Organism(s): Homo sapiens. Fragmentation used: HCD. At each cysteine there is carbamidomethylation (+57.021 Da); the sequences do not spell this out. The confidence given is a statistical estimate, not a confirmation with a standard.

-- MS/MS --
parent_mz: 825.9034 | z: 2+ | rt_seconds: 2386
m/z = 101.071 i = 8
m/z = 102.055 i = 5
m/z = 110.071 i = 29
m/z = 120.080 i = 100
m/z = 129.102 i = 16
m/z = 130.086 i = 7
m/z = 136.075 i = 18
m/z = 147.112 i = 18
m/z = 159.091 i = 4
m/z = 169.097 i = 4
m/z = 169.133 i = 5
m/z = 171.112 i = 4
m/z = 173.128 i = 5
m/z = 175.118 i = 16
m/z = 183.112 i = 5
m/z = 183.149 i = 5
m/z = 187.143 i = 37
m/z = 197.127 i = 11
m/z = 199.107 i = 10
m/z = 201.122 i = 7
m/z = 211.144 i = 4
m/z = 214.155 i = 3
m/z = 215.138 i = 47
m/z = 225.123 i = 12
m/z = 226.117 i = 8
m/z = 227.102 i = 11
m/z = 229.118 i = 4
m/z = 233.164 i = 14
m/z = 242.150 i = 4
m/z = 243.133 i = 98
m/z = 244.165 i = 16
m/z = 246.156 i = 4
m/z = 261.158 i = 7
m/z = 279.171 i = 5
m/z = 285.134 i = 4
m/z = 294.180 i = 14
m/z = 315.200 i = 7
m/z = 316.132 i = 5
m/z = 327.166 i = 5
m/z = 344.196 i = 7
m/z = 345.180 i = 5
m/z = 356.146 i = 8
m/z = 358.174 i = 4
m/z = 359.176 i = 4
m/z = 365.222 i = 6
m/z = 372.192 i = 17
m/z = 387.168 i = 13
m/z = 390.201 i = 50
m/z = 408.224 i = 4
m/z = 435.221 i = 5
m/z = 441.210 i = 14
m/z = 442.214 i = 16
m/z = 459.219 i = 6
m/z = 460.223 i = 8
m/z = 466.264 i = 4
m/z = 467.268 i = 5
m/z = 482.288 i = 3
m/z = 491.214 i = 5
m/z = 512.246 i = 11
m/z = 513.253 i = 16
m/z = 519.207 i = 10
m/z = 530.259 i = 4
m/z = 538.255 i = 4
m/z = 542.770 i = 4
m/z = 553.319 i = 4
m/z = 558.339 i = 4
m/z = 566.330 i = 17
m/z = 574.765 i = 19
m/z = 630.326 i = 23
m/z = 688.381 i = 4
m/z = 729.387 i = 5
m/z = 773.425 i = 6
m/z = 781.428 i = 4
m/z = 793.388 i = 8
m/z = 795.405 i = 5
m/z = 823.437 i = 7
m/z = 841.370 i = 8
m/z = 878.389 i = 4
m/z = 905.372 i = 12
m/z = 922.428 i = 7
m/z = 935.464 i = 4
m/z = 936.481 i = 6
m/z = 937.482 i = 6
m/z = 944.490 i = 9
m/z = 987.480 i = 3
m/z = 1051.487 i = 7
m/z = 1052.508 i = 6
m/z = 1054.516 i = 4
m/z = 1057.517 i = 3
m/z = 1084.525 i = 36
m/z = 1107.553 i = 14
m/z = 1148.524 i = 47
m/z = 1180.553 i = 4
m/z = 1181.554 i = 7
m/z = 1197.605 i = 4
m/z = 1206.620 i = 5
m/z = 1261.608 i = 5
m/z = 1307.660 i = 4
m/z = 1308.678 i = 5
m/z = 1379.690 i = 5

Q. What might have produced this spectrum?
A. ELFLPEEYPM(ox)AAPK
ID confidence: firm, 99%
Other candidates: nothing close

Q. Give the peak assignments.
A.
102.055: a1
120.080: imm F
129.102: y1-H2O
130.086: y1-NH3
136.075: imm Y
147.112: y1
169.097: int. AP
183.149: int. LP-CO
199.107: int. PE-CO
211.144: int. LP
215.138: a2
225.123: b2-H2O
227.102: int. PE
233.164: int. LF-CO
243.133: b2
244.165: y2
261.158: int. LF
315.200: y3
316.132: int. PM(ox)A
356.146: int. PEE
372.192: b3-H2O
387.168: int. PM(ox)AA
390.201: b3
519.207: int. PEEY
542.770: y10-CH4SO^2
566.330: y6-CH4SO
574.765: y10^2
630.326: y6
729.387: y7-CH4SO
793.388: y7
922.428: y8
987.480: y9-CH4SO
1084.525: y10-CH4SO
1148.524: y10
1197.605: y11-CH4SO
1261.608: y11